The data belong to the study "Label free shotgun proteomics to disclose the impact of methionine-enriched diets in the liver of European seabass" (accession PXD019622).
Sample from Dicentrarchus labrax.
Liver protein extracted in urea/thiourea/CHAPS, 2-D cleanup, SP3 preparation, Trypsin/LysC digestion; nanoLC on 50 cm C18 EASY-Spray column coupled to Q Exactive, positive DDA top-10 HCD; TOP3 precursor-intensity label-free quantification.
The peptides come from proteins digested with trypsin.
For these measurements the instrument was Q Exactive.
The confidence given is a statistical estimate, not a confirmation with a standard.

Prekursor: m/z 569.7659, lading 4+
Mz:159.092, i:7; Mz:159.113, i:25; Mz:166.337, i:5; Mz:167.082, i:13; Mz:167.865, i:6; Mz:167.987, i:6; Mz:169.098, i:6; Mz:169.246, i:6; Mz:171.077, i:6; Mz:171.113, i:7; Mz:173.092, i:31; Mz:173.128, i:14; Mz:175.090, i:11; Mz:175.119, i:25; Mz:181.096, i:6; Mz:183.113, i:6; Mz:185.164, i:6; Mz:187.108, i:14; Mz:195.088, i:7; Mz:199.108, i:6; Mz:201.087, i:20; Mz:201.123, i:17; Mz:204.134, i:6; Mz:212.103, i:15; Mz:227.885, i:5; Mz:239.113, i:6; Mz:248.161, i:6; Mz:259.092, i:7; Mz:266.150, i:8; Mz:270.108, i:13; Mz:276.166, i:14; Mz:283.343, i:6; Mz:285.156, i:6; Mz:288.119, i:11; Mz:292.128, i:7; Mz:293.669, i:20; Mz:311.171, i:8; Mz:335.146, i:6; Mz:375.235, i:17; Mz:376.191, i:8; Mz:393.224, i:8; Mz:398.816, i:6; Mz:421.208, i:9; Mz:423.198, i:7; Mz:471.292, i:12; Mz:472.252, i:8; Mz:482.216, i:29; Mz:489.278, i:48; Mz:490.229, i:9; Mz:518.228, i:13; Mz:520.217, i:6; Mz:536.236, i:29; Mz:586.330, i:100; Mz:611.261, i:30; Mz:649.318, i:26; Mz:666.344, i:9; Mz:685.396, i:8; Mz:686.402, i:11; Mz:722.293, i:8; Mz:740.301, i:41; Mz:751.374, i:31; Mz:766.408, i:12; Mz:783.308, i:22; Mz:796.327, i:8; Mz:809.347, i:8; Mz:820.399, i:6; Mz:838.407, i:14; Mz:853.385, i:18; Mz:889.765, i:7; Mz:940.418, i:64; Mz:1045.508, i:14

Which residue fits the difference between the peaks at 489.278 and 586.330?
They sit 97.052 apart, and that matches proline (P) (residue mass 97.053).

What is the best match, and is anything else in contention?
KYEDIC(cam)PSTHNMDVPNVTR (99%)

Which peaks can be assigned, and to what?
175.119	y1
276.166	y2
285.156	y5-NH3++
293.669	y5++
311.171	int. VPN
375.235	y3
421.208	b3
423.198	int. PSTH
472.252	y4-NH3
489.278	y4
518.228	b4-H2O
536.236	b4
586.330	y5
649.318	b5
685.396	y6
796.327	b13++
809.347	b6
1045.508	y9

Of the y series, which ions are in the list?
y1, y2, y3, y4, y5, y6 and y9.

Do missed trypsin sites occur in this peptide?
1 in total, after K1.

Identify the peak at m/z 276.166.
Ion y2 is the peak at m/z 276.166: the last 2 residues (TR), charge 1+.